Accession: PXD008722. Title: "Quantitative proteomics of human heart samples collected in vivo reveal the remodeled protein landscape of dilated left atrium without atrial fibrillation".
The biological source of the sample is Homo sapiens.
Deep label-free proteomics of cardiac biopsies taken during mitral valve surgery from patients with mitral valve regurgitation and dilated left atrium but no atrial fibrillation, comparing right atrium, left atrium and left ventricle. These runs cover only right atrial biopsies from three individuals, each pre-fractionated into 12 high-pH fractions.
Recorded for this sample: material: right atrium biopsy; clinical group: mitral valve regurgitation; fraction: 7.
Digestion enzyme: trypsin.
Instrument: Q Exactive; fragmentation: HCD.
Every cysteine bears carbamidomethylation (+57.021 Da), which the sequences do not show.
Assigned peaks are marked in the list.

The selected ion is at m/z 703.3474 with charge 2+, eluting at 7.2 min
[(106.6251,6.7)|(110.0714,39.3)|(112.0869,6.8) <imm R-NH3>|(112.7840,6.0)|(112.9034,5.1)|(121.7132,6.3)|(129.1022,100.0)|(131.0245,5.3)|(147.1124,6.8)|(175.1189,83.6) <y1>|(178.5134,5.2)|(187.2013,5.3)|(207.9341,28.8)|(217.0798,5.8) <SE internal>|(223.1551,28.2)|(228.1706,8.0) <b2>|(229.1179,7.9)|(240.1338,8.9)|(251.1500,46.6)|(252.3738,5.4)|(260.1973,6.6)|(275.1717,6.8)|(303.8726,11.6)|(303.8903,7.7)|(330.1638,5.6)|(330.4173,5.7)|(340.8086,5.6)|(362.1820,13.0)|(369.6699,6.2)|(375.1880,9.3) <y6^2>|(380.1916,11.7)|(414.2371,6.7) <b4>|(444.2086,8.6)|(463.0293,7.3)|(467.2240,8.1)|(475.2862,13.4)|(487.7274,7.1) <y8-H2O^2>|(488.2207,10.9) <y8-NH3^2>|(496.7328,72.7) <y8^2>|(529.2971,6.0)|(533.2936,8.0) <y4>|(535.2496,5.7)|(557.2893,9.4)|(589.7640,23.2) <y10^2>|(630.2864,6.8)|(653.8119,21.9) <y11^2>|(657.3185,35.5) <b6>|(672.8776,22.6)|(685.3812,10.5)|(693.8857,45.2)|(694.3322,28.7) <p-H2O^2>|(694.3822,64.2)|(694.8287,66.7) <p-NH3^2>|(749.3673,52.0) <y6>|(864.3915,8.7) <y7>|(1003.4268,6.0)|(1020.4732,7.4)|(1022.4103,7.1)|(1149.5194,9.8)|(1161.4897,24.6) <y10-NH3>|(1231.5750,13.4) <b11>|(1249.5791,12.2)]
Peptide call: VKADQDSEAMRR, probability 0.99
PTMs: none
Elemental formula: C55H96N20O21S
Precursor mass error: +1.6 ppm
Matched intensity: 43%
Cleavages seen: 7 of 11
Taxon: Homo sapiens
Precursor neutral mass: 1404.680 Da
Order not shown by the fragments: A3-D4, S7-E8, A9-R11